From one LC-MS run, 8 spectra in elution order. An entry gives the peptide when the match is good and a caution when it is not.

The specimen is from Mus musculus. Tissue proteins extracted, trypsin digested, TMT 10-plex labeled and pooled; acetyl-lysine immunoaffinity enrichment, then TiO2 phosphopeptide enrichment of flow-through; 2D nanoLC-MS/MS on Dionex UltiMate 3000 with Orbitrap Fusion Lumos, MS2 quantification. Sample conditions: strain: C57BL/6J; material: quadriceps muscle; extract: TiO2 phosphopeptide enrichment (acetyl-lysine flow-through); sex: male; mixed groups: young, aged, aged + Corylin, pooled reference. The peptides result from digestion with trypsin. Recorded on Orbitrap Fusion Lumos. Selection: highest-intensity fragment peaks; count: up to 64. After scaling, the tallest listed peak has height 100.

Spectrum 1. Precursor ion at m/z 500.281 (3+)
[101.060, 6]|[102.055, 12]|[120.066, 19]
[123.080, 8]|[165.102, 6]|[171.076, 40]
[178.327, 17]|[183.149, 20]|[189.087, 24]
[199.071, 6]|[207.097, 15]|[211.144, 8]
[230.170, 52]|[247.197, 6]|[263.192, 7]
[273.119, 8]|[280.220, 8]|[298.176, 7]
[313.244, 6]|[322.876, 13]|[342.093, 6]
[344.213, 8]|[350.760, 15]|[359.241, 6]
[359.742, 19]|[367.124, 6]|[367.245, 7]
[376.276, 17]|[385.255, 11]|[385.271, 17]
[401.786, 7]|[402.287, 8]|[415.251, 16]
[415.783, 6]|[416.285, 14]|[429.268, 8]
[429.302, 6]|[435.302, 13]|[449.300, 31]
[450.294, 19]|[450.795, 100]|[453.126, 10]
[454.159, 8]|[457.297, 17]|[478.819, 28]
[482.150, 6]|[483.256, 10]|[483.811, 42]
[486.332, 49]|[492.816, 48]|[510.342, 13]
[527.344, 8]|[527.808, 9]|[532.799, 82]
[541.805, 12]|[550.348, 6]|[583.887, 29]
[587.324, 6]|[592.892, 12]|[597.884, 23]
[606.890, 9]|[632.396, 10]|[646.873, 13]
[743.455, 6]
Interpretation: (+229.16)-K(+229.16)LS(+79.97)QSPLST
Match confidence: 90%
Also possible: (+229.16)-K(+229.16)LSQS(+79.97)PLST (confidence 5%)
Too few site-determining ions to place the modification firmly.
Mods: a TMT 6/10/11-plex tag on the N-terminus, a TMT 6/10/11-plex tag on K1 and phosphorylation on S3 | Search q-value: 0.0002 | Organism: Mus musculus
Identified fragments under the best match:
- y1, 120.066
- y2, 207.097
- b2^2+, 350.760
- b5^2+, 541.805
- b7^2+, 646.873
- y1-H2O, 102.055
- y2-H2O, 189.087
- b3-H3PO4^2+, 385.271
- b4-H3PO4^2+, 449.300
- b5-H3PO4^2+, 492.816
- b5-H2O^2+, 532.799
- b7-H3PO4^2+, 597.884
- internal SPL, 298.176
- tag ion, 230.170

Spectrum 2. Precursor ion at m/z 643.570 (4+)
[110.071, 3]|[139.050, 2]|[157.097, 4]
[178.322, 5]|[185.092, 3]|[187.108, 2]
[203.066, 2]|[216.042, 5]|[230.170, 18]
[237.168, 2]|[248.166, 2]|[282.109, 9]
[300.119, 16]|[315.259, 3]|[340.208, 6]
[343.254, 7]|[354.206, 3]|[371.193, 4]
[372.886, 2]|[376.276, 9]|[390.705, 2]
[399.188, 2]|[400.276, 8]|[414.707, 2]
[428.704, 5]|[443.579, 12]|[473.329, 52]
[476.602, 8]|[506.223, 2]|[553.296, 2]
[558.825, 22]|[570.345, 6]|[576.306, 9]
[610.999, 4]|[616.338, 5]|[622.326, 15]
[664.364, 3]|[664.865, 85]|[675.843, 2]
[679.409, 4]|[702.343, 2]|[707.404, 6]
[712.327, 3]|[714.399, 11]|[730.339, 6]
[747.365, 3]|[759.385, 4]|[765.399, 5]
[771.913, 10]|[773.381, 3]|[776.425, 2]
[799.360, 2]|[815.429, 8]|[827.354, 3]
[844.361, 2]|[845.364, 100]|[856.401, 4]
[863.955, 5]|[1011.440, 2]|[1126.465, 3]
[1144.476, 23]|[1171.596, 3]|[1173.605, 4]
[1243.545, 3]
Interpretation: (+229.16)-IGY(+79.97)SDPSDVPDK(+229.16)HC(+45.99)PK(+229.16)
Match confidence: 99%
Also possible: none found
Mods: a TMT 6/10/11-plex tag on the N-terminus, phosphorylation on Y3, a TMT 6/10/11-plex tag on K12, methylthio (MMTS) blocking on C14 and a TMT 6/10/11-plex tag on K16 | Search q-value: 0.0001 | Organism: Mus musculus
Identified fragments:
- y1, 376.276
- y2, 473.329
- y2^2+, 237.168
- y3, 622.326
- y4, 759.385
- y5^2+, 558.825
- y5^3+, 372.886
- y6^2+, 616.338
- y7^2+, 664.865
- y7^3+, 443.579
- y8^2+, 714.399
- y8^3+, 476.602
- y9^2+, 771.913
- y10^2+, 815.429
- y11^2+, 863.955
- y11^3+, 576.306
- b1, 343.254
- b2, 400.276
- b4, 730.339
- b5, 845.364
- b8, 1144.476
- b9, 1243.545
- b4-H2O, 712.327
- b5-H2O, 827.354
- b7-H2O, 1011.440
- b8-H2O, 1126.465
- a1, 315.259
- a4, 702.343
- internal PS-CO, 157.097
- internal PS, 185.092
- internal SD, 203.066
- internal SDP-H2O, 282.109
- internal SDP, 300.119
- internal PSDV, 399.188
- internal PDK(+229.16), 570.345
- internal PDK(+229.16)H, 707.404
- internal PDK(+229.16)HC(+45.99), 856.401
- immonium H, 110.071
- immonium Y(ph), 216.042
- tag ion, 230.170

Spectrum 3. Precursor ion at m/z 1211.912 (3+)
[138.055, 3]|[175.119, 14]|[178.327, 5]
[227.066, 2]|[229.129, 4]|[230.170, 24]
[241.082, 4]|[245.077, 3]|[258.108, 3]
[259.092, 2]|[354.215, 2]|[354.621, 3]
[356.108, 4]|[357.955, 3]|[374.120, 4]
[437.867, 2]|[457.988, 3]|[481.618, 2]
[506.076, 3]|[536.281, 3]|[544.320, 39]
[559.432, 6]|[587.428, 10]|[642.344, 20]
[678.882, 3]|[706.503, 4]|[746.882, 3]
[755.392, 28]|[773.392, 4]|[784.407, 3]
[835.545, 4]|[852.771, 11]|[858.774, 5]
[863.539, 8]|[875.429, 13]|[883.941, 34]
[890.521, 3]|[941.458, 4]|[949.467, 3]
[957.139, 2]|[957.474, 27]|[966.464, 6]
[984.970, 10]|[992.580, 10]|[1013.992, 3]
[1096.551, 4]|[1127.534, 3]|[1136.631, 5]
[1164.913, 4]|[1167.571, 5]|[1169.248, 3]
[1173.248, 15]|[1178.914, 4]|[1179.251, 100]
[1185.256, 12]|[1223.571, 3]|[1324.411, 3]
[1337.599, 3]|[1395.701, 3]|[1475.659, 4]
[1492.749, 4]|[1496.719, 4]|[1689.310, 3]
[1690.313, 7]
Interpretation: (+229.16)-K(+229.16)FEEGSFTNS(+79.97)SDQEPEGLRPSGGDVQAAR
Match confidence: 55%
Also possible: (+229.16)-K(+229.16)FEEGSFT(+79.97)NSSDQEPEGLRPSGGDVQAAR (confidence 35%); (+229.16)-K(+229.16)FEEGS(+79.97)FTNSSDQEPEGLRPSGGDVQAAR (confidence 5%)
Too few site-determining ions to place the modification firmly.
Organism: Mus musculus
Identified fragments under the best match:
- y1, 175.119
- y5, 544.320
- y8, 773.392
- y10, 957.474
- y15^2+, 755.392
- y17^2+, 883.941
- y18^2+, 941.458
- y19^2+, 984.970
- b1, 587.428
- b3, 863.539
- b4, 992.580
- b6, 1136.631
- y2-NH3, 229.129
- y11-NH3, 1096.551
- y14-NH3, 1395.701
- y15-NH3, 1492.749
- y15-NH3^2+, 746.882
- y17-NH3^2+, 875.429
- b10-H3PO4^2+, 784.407
- b13-H3PO4^2+, 949.467
- b14-H3PO4^2+, 1013.992
- b24-H3PO4^2+, 1496.719
- a1, 559.432
- a2, 706.503
- a3, 835.545
- parent-H3PO4^3+, 1179.251
- internal EE-H2O, 241.082
- internal QE, 258.108
- internal EE, 259.092
- tag ion, 230.170

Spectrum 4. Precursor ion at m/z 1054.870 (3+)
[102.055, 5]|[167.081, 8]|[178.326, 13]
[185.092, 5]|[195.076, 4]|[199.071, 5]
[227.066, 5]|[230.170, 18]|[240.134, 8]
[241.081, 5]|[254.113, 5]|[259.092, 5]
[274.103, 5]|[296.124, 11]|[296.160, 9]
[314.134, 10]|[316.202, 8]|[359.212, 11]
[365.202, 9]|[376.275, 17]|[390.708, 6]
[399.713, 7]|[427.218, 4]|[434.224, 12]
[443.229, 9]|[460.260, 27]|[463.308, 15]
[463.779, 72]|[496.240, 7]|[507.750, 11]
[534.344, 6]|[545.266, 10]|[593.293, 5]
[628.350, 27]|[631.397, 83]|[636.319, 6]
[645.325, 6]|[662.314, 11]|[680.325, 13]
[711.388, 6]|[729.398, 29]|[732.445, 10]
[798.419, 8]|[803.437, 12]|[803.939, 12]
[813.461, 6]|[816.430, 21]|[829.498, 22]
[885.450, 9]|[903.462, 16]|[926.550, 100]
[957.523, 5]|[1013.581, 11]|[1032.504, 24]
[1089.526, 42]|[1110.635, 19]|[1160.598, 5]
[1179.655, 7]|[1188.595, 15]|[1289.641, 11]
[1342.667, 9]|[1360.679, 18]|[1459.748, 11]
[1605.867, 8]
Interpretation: (+229.16)-ETPATSSEGVTAVPS(+79.97)EISPSPPTPASK(+229.16)
Match confidence: 55%
Also possible: (+229.16)-ETPATSSEGVTAVPSEIS(+79.97)PSPPTPASK(+229.16) (confidence 40%)
Too few site-determining ions to place the modification firmly.
Organism: Mus musculus
Identified fragments under the best match:
- y1, 376.275
- y2, 463.308
- y3, 534.344
- y4, 631.397
- y4^2+, 316.202
- y5, 732.445
- y6, 829.498
- y7, 926.550
- y7^2+, 463.779
- y8, 1013.581
- y9, 1110.635
- b1, 359.212
- b2, 460.260
- b4, 628.350
- b5, 729.398
- b6, 816.430
- b7, 903.462
- b8, 1032.504
- b9, 1089.526
- b10, 1188.595
- b11, 1289.641
- b12, 1360.679
- b13, 1459.748
- y10-H2O, 1179.655
- y14-H3PO4, 1605.867
- y14-H3PO4^2+, 803.437
- b5-H2O, 711.388
- b6-H2O, 798.419
- b7-H2O, 885.450
- b12-H2O, 1342.667
- a10, 1160.598
- internal SP-H2O, 167.081
- internal SP, 185.092
- internal SEG, 274.103
- internal PPT, 296.160
- internal EISP, 427.218
- immonium E, 102.055
- tag ion, 230.170
- y14-H3PO4^2+ M+1, 803.939

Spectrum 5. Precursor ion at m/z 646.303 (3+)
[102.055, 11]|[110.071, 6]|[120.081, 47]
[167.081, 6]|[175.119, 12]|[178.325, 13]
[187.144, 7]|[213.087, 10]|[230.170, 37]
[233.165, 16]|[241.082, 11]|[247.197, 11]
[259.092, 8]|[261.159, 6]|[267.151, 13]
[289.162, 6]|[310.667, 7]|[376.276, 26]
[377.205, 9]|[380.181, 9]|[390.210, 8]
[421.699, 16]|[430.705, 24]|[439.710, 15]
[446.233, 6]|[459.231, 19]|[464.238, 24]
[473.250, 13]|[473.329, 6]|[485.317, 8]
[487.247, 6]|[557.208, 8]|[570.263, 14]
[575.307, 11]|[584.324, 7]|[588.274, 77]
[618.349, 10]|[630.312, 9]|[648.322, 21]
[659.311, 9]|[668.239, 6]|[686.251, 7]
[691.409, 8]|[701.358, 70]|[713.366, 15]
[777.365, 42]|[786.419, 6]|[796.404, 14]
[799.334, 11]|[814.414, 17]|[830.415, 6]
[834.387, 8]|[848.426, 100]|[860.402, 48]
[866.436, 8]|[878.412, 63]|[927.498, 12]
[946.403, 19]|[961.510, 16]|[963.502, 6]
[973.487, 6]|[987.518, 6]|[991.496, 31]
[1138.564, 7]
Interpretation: (+229.16)-M(+15.99)SPSETLFLES(+79.97)TNR
Match confidence: 85%
Also possible: (+229.16)-M(+15.99)SPSETLFLEST(+79.97)NR (confidence 15%)
Too few site-determining ions to place the modification firmly.
Mods: a TMT 6/10/11-plex tag on the N-terminus, oxidation on M1 and phosphorylation on S11 | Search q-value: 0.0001 | Organism: Mus musculus
Identified fragments under the best match:
- y1, 175.119
- y2, 289.162
- y3, 390.210
- y4, 557.208
- y5, 686.251
- y6, 799.334
- y7, 946.403
- b1, 377.205
- b2, 464.238
- b4, 648.322
- b5, 777.365
- b6, 878.412
- b7, 991.496
- b8, 1138.564
- y4-H3PO4, 459.231
- y5-H3PO4, 588.274
- y5-H2O, 668.239
- y6-H3PO4, 701.358
- y7-H3PO4, 848.426
- y8-H3PO4, 961.510
- b4-CH4SO, 584.324
- b4-H2O, 630.312
- b5-CH4SO, 713.366
- b6-CH4SO, 814.414
- b6-H2O, 860.402
- b7-CH4SO, 927.498
- b7-H2O, 973.487
- a7, 963.502
- internal LF-CO, 233.165
- internal LF, 261.159
- immonium E, 102.055
- immonium F, 120.081
- tag ion, 230.170

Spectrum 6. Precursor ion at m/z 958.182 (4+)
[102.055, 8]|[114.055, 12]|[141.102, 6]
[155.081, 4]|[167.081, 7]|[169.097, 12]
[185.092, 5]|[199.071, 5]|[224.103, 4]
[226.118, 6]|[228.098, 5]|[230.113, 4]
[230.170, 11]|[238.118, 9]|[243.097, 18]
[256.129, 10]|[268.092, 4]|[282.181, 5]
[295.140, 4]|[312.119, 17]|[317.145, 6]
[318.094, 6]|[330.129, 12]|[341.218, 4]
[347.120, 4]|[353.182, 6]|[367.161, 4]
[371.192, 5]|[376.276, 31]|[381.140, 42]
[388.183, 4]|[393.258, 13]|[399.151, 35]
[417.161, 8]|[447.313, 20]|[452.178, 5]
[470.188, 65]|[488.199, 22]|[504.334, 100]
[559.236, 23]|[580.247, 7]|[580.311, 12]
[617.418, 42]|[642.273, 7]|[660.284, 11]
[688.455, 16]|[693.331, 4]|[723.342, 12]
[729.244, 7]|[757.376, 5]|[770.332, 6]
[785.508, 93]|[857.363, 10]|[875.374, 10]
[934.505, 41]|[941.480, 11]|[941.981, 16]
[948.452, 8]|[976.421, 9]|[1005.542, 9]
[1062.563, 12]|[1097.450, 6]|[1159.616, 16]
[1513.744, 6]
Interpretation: (+42.01)-AESSAATQSPSVSSSSSGAEPSALGGGGGS(+79.97)PGAC(+45.99)PALGAK(+229.16)
Match confidence: 85%
Also possible: anything else (confidence 15%)
Mods: acetylation on the N-terminus, phosphorylation on S30, methylthio (MMTS) blocking on C34 and a TMT 6/10/11-plex tag on K40 | Organism: Mus musculus
Identified fragments:
- y1, 376.276
- y2, 447.313
- y3, 504.334
- y4, 617.418
- y5, 688.455
- y6, 785.508
- y6^2+, 393.258
- y7, 934.505
- y8, 1005.542
- y9, 1062.563
- y10, 1159.616
- y10^2+, 580.311
- b1, 114.055
- b2, 243.097
- b3, 330.129
- b4, 417.161
- b5, 488.199
- b6, 559.236
- b7, 660.284
- b9, 875.374
- y16-H3PO4, 1513.744
- y16-H3PO4^2+, 757.376
- y20-H3PO4^2+, 941.480
- b3-H2O, 312.119
- b4-H2O, 399.151
- b5-H2O, 470.188
- b7-H2O, 642.273
- b8-H2O, 770.332
- b9-H2O, 857.363
- internal PA-CO, 141.102
- internal PG, 155.081
- internal SP-H2O, 167.081
- internal PA, 169.097
- internal SP, 185.092
- internal PGA, 226.118
- internal TQ, 230.113
- internal PSA-H2O, 238.118
- internal PSA, 256.129
- internal PAL, 282.181
- internal TQS, 317.145
- internal AC(+45.99)P, 318.094
- internal SPSV, 371.192
- internal ATQS, 388.183
- immonium E, 102.055
- tag ion, 230.170
- y20-H3PO4^2+ M+1, 941.981

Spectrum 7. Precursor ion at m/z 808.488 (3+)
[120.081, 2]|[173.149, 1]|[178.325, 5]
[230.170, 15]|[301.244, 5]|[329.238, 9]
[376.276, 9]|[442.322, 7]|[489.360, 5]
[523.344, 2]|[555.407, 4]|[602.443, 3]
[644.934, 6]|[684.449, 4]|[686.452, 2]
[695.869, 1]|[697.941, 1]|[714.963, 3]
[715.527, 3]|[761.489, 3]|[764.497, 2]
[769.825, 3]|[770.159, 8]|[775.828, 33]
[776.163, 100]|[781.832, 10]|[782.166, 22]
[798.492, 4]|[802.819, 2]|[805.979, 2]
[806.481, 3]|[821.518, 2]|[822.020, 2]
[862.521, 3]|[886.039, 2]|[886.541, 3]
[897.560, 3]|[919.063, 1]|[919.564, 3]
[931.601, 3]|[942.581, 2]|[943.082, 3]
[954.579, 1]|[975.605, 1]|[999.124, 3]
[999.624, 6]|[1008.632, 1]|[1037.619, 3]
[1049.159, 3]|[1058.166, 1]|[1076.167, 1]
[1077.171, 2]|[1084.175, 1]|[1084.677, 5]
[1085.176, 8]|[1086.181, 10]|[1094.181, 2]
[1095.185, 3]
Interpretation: (+229.16)-VIIENVGT(+79.97)K(+229.16)SELIIK(+229.16)
Match confidence: 99%
Also possible: none found
Mods: a TMT 6/10/11-plex tag on the N-terminus, phosphorylation on T8, a TMT 6/10/11-plex tag on K9 and a TMT 6/10/11-plex tag on K15 | Organism: Mus musculus
Identified fragments:
- y1, 376.276
- y2, 489.360
- y3, 602.443
- y4, 715.527
- y6, 931.601
- y7^2+, 644.934
- b1, 329.238
- b2, 442.322
- b3, 555.407
- b4, 684.449
- b5, 798.492
- b6, 897.560
- b7, 954.579
- y8-H3PO4^2+, 686.452
- y9-H3PO4^2+, 714.963
- y10-H3PO4^2+, 764.497
- y11-H3PO4^2+, 821.518
- y12-H3PO4^2+, 886.039
- y13-H3PO4^2+, 942.581
- y14-H3PO4^2+, 999.124
- b8-H3PO4, 1037.619
- b9-H3PO4^2+, 697.941
- b11-H3PO4^2+, 805.979
- b12-H3PO4^2+, 862.521
- b13-H3PO4^2+, 919.063
- b14-H3PO4^2+, 975.605
- a1, 301.244
- parent-H3PO4^3+, 775.828
- parent-NH3^3+, 802.819
- tag ion, 230.170
- b11-H3PO4^2+ M+1, 806.481
- y11-H3PO4^2+ M+1, 822.020
- y12-H3PO4^2+ M+1, 886.541
- y13-H3PO4^2+ M+1, 943.082
- y14-H3PO4^2+ M+1, 999.624

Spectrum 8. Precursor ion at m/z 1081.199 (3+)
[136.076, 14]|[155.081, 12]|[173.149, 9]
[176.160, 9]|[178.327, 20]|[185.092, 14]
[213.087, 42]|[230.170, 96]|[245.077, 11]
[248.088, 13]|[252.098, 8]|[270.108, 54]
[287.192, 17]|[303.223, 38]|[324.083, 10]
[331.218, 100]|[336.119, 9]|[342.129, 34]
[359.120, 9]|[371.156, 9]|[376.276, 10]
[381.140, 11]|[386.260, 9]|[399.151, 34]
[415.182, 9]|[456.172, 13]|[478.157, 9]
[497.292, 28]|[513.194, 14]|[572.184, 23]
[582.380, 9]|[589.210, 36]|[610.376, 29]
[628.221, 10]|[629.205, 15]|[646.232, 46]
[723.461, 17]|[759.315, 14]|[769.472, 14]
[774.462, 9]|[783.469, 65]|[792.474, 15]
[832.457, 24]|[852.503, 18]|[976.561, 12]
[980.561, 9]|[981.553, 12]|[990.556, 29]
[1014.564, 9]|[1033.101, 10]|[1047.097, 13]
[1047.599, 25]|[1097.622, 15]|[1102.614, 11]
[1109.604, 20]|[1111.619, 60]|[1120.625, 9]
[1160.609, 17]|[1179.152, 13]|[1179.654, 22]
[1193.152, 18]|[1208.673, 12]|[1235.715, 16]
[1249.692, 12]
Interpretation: (+229.16)-TPS(+79.97)LLEQEVK(+229.16)PSTELEYLGPDEND
Match confidence: 95%
Also possible: none found
Mods: a TMT 6/10/11-plex tag on the N-terminus, phosphorylation on S3 and a TMT 6/10/11-plex tag on K10 | Organism: Mus musculus
Identified fragments:
- y2, 248.088
- y5, 589.210
- y6, 646.232
- y7, 759.315
- b1, 331.218
- b10^2+, 832.457
- b16^2+, 1160.609
- y3-H2O, 359.120
- y5-NH3, 572.184
- y6-H2O, 628.221
- y6-NH3, 629.205
- b3-H3PO4, 497.292
- b4-H3PO4, 610.376
- b5-H3PO4, 723.461
- b6-H3PO4, 852.503
- b7-H3PO4, 980.561
- b8-H3PO4, 1109.604
- b9-H3PO4, 1208.673
- b10-H3PO4^2+, 783.469
- b14-H3PO4^2+, 990.556
- b15-H3PO4^2+, 1047.097
- b16-H3PO4^2+, 1111.619
- b17-H3PO4^2+, 1193.152
- b18-H3PO4^2+, 1249.692
- a1, 303.223
- internal GP, 155.081
- internal PS, 185.092
- internal PD, 213.087
- internal DE, 245.077
- internal GPD, 270.108
- internal PDE, 342.129
- internal GPDE, 399.151
- internal PSTE, 415.182
- internal PDEN, 456.172
- immonium Y, 136.076
- tag ion, 230.170
- b15-H3PO4^2+ M+1, 1047.599